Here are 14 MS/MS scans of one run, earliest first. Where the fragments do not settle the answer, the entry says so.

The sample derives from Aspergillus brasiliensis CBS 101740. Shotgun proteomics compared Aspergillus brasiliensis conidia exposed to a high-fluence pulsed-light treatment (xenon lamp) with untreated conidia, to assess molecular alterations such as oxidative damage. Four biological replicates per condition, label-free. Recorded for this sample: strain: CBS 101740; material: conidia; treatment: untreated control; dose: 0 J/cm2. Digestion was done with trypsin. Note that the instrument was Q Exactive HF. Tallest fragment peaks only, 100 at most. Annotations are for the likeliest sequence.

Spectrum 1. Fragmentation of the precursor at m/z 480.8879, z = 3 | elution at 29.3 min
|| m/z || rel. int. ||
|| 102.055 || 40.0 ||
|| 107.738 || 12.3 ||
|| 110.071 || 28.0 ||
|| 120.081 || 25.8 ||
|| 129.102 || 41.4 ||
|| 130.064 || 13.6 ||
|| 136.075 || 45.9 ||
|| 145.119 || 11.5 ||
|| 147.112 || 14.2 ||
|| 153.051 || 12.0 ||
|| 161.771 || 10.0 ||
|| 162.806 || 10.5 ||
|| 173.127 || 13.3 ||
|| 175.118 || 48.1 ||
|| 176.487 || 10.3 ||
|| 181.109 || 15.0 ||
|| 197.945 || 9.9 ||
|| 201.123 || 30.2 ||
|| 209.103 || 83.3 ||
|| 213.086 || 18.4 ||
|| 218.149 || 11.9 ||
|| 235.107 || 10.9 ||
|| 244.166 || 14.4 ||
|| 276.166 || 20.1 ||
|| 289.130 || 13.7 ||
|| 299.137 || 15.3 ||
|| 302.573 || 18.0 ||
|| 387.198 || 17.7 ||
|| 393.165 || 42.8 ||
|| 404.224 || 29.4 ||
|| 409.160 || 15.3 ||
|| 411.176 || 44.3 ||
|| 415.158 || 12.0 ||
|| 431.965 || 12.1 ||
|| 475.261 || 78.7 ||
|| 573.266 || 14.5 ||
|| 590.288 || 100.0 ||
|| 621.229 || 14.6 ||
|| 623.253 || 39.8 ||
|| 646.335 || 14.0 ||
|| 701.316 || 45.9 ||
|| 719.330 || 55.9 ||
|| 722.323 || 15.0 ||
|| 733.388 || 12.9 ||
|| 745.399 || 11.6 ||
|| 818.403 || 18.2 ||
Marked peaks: [(175.118, "y1+ +R"), (276.166, "y2+ +T"), (404.224, "y3+ +Q"), (475.261, "y4+ +A"), (590.288, "y5+ +D"), (719.330, "y6+ +E"), (818.403, "y7+ +V"), (209.103, "b2+ +HA"), (411.176, "b3+ +W(+15.99)"), (623.253, "b5+ +PD"), (722.323, "b6+ +V"), (387.198, "y3-NH3+"), (573.266, "y5-NH3+"), (701.316, "y6-H2O+"), (393.165, "b3-H2O+"), (181.109, "a2+"), (213.086, "int PD"), (415.158, "int W(+15.99)PD"), (102.055, "immonium E"), (110.071, "immonium H")]
Match: HAW(+15.99)PDVEDAQTR
Confidence: likely

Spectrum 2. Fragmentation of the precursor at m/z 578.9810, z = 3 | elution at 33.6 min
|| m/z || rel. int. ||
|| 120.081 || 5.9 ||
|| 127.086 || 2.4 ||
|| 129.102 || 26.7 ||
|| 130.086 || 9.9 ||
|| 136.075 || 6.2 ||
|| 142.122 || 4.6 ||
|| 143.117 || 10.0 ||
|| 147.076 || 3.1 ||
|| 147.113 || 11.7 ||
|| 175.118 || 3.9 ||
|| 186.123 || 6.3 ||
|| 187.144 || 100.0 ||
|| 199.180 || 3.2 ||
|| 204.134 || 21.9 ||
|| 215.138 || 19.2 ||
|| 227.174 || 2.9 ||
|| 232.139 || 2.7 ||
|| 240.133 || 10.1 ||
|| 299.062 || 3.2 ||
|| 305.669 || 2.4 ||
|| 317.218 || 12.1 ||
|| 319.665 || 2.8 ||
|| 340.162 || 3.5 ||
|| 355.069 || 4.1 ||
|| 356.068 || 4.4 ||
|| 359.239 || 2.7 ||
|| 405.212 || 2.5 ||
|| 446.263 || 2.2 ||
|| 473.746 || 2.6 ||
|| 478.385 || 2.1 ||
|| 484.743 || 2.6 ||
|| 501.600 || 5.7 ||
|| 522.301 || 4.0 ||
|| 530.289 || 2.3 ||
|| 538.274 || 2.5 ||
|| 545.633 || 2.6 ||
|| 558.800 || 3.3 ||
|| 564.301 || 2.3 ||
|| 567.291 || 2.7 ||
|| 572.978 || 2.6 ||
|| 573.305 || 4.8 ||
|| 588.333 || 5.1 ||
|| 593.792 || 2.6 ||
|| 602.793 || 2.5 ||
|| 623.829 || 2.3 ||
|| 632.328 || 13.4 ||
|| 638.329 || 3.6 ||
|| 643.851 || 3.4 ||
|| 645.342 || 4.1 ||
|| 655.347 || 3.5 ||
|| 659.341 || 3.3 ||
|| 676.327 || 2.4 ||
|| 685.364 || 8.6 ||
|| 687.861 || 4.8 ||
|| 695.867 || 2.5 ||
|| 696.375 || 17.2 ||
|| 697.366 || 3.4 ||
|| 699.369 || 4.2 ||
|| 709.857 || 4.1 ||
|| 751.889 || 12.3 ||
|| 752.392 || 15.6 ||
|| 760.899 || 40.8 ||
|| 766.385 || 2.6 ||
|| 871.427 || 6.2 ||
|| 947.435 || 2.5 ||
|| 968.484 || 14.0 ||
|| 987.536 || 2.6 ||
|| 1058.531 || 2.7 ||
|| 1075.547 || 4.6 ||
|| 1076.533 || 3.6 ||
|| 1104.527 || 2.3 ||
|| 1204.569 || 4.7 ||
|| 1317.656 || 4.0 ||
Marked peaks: none
Match: not identified

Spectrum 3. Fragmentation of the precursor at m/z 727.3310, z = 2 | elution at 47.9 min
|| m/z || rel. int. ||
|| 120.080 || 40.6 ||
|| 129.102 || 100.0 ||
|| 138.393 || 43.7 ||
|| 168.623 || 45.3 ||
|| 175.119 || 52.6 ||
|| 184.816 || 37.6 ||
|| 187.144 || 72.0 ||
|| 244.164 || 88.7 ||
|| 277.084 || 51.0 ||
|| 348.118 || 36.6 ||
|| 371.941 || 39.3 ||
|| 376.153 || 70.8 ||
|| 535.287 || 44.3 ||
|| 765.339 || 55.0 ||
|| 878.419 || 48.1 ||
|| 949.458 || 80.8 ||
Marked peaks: [(244.164, "y2+ +PK"), (535.287, "y5+ +GAY"), (765.339, "y7+ +DN(+0.98)"), (878.419, "y8+ +I"), (949.458, "y9+ +A"), (376.153, "b3+ +DLM(+15.99)"), (129.102, "y1-H2O+"), (277.084, "int M(+15.99)E"), (348.118, "int M(+15.99)EA")]
Match: DLM(+15.99)EAIDN(+0.98)GAYPK
Confidence: confident

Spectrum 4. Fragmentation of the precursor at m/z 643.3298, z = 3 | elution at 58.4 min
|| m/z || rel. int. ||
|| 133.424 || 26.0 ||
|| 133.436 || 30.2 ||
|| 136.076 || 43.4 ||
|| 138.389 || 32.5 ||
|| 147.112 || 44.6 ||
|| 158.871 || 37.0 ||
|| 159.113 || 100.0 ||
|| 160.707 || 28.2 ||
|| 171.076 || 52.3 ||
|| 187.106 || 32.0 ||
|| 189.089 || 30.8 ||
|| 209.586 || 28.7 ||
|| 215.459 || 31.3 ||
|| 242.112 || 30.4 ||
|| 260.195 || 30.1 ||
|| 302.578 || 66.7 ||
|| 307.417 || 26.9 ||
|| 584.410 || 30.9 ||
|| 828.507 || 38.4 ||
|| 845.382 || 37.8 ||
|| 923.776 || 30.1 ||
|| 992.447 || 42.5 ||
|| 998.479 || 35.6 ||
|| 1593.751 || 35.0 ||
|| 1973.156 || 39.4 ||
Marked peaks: [(147.112, "y1+ +K"), (260.195, "y2+ +L"), (845.382, "y7+"), (992.447, "y8+ +F"), (189.089, "b2+ +ST"), (171.076, "b2-H2O+"), (242.112, "b3-H2O+"), (136.076, "immonium Y")]
Match: STAISLYAKFPDEEDLK picked at isotope +1
Confidence: probable

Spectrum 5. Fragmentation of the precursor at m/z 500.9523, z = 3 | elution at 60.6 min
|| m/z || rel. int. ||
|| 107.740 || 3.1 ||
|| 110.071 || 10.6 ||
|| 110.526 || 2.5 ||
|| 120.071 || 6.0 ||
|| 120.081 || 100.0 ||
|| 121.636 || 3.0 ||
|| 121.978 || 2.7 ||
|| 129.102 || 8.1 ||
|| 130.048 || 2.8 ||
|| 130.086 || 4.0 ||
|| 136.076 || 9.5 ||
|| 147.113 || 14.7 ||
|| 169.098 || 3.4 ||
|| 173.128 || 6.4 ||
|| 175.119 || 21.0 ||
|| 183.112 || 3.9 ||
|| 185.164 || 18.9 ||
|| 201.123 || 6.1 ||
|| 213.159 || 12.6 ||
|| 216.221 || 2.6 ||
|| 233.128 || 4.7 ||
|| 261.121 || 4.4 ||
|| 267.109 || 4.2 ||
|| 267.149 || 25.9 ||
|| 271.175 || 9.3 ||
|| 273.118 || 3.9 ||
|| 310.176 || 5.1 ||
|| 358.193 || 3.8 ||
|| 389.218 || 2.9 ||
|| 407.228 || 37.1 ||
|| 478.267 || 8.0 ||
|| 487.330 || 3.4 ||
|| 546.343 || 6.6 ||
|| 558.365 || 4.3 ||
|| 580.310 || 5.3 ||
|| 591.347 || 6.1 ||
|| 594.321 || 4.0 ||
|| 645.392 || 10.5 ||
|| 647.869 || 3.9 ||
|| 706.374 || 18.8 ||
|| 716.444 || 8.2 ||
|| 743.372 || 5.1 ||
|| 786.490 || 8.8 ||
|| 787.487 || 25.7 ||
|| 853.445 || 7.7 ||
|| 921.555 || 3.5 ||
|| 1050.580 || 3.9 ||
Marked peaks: [(147.113, "y1+ +K"), (487.330, "y4+ +NLL"), (558.365, "y5+ +A"), (645.392, "y6+ +S"), (921.555, "y8+ +YL"), (1050.580, "y9+ +E"), (594.321, "y10++ +H"), (201.123, "b2+ +LS"), (580.310, "b5+ +IHE"), (743.372, "b6+ +Y"), (129.102, "y1-H2O+"), (130.086, "y1-NH3+"), (271.175, "y5-NH3++"), (183.112, "b2-H2O+"), (173.128, "a2+"), (273.118, "int SAN"), (110.071, "immonium H"), (136.076, "immonium Y")]
Match: LSIHEYLSANLLK
Confidence: confident

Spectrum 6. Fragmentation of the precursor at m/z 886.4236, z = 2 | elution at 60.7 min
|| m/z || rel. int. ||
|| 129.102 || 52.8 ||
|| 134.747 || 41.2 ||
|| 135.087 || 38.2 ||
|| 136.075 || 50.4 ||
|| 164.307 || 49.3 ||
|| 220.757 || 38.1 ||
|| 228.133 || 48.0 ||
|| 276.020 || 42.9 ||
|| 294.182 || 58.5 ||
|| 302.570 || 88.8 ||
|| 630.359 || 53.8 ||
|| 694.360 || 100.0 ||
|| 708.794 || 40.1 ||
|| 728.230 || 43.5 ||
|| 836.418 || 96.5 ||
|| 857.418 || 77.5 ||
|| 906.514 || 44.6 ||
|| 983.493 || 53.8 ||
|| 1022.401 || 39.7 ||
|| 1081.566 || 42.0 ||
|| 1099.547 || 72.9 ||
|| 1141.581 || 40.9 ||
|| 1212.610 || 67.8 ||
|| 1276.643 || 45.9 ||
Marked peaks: [(294.182, "y2+ +FK"), (694.360, "y6+"), (857.418, "y7+ +Y"), (1099.547, "y9+ +EL"), (1212.610, "y10+ +L"), (129.102, "y1-H2O+"), (630.359, "y6-CH4SO+"), (136.075, "immonium Y")]
Match: SGENGNLELYGPM(+15.99)VFK picked at isotope +1
Confidence: probable

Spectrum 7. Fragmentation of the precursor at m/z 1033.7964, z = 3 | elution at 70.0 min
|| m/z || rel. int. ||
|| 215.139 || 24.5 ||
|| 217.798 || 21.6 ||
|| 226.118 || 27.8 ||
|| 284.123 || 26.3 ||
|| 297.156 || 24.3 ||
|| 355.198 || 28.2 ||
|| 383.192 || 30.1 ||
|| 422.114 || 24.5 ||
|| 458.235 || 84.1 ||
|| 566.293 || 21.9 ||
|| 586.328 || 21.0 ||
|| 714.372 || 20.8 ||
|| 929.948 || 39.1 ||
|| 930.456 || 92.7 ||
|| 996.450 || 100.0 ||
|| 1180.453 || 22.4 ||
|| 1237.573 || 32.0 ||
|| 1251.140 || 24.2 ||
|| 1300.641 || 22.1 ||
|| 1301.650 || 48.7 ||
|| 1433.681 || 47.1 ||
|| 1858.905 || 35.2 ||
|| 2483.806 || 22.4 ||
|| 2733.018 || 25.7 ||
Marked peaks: [(458.235, "y4+"), (586.328, "y5+ +K"), (714.372, "y6+ +Q"), (1300.641, "y11+"), (1858.905, "y16+"), (929.948, "y16++"), (422.114, "b3+ +C(+57.02)NM(+15.99)"), (284.123, "int PAD"), (297.156, "int PQA"), (930.456, "y16++ M+1"), (1301.650, "y11+ M+1")]
Match: C(+57.02)NM(+15.99)C(+57.02)NLTNDVPQAFDWDTALQKPADR picked at isotope +3
Confidence: possible

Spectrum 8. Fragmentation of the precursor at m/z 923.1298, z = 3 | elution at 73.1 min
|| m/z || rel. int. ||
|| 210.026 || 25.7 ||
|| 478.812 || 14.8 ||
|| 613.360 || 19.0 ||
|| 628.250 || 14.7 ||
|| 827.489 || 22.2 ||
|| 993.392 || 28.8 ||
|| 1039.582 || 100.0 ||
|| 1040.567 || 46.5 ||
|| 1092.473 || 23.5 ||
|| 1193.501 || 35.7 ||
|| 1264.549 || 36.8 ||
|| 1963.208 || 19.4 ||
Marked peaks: [(613.360, "y5+"), (827.489, "y7+ +IT"), (1039.582, "y9+ +PD")]
Match: YAQNFVKDSM(+15.99)DEAVLPDITPEVLR picked at isotope +1
Confidence: possible

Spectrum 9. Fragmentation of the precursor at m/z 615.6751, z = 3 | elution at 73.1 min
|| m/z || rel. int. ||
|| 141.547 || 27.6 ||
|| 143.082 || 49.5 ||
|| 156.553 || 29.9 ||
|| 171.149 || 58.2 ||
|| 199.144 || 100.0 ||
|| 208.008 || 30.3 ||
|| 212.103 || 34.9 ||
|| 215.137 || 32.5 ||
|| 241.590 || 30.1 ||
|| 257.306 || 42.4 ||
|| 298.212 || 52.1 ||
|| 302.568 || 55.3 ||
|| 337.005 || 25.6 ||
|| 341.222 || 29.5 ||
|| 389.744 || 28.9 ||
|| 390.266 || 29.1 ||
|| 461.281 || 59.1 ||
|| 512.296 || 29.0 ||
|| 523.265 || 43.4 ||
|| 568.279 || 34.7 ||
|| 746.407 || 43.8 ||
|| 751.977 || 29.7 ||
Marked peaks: none
Match: not identified

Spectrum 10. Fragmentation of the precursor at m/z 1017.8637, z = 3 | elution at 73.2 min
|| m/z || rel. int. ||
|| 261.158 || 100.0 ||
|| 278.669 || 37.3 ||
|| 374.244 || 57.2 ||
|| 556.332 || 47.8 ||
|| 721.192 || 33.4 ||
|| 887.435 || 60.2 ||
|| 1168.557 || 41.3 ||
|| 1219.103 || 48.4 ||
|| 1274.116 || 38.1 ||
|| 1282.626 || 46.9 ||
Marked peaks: [(556.332, "y5+"), (278.669, "y5++"), (1168.557, "y21++"), (261.158, "b2+ +IF"), (374.244, "b3+ +L")]
Match: IFLLQVSDAYKPTSPFEDEVVDGARPR picked at isotope +2
Confidence: possible

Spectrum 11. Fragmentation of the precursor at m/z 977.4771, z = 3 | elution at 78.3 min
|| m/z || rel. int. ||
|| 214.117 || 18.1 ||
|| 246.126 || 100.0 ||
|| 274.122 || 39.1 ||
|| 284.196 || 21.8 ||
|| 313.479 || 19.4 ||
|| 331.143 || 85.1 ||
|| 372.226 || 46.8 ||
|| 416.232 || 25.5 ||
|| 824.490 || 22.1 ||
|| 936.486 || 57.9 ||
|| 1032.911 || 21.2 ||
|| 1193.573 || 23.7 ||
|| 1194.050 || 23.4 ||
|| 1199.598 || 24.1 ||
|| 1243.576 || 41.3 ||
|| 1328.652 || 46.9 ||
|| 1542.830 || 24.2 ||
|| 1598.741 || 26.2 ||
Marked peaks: [(372.226, "y3+ +PQK"), (936.486, "y8+"), (1598.741, "y13+"), (274.122, "b2+ +C(+57.02)L"), (331.143, "b3+ +G"), (1193.573, "b11+"), (246.126, "a2+"), (284.196, "int LGL")]
Match: C(+57.02)LGLVTESSVFHWDVFDPTQTHPQK picked at isotope +2
Confidence: probable

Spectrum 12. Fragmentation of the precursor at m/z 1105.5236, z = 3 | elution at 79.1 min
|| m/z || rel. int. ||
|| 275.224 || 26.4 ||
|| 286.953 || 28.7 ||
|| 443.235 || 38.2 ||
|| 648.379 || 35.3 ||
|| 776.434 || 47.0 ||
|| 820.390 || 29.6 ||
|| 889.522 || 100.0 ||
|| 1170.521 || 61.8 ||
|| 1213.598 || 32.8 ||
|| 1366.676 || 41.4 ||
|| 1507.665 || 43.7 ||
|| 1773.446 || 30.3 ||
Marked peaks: [(1170.521, "y10+"), (1507.665, "y13+ +SSY"), (648.379, "b6+"), (776.434, "b7+ +Q"), (889.522, "b8+ +I"), (443.235, "y4-CH4SO+")]
Match: IGINLHQIPVNC(+57.02)PFMASSYSSLNFDGQM(+15.99)R picked at isotope +2
Confidence: unlikely
Other candidates: IGINLHQIPVN(+0.98)C(+57.02)PFMASSYSSLNFDGQM(+15.99)R picked at isotope +1 [unlikely]

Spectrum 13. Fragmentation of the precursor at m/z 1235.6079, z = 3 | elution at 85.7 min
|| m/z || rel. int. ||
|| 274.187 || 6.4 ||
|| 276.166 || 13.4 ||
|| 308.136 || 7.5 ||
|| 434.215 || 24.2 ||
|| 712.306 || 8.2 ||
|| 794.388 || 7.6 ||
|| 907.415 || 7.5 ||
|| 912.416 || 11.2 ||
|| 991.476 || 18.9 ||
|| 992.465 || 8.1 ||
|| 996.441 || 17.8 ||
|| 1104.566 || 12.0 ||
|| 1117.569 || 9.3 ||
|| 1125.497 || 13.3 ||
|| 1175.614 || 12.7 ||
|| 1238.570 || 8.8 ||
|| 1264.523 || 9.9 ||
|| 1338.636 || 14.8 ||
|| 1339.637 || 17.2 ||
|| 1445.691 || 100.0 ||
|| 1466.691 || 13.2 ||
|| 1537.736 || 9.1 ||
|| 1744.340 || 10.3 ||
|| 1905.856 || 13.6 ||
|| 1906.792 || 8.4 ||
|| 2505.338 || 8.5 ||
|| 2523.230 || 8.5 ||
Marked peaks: [(274.187, "y2+ +VR"), (434.215, "y3+ +C(+57.02)"), (794.388, "y6+ +NFV"), (996.441, "y8+ +SD"), (1125.497, "y9+ +E"), (1238.570, "y10+ +L"), (1339.637, "y11+ +T"), (1117.569, "b10+")]
Match: FTELLNLTNAEIAPASIGFNSC(+57.02)TLESDNFVC(+57.02)VR picked at isotope +2
Confidence: likely

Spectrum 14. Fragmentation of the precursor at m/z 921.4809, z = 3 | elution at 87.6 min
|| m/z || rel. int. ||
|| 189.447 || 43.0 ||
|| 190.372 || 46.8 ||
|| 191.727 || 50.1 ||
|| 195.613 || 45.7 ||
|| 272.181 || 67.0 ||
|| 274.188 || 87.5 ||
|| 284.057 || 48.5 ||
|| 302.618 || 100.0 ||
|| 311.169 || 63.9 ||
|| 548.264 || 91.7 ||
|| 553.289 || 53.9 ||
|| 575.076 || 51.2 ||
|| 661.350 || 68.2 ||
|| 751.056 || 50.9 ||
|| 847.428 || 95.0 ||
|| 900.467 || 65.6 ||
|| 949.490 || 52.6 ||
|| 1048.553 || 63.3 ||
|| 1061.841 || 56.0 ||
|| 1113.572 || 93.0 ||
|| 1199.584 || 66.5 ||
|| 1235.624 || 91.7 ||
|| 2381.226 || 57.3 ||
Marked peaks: [(548.264, "y6+"), (661.350, "y7+ +L"), (847.428, "y8+ +W"), (1235.624, "y12+")]
Match: TPFLNVVEVN(+0.98)LTQASTSLWLGGAESK
Confidence: unlikely
Other candidates: TPFLNVVEVNLTQ(+0.98)ASTSLWLGGAESK [unlikely]; TPFLNVVEVNLTQASTSLWLGGAESK picked at isotope +1 [unlikely]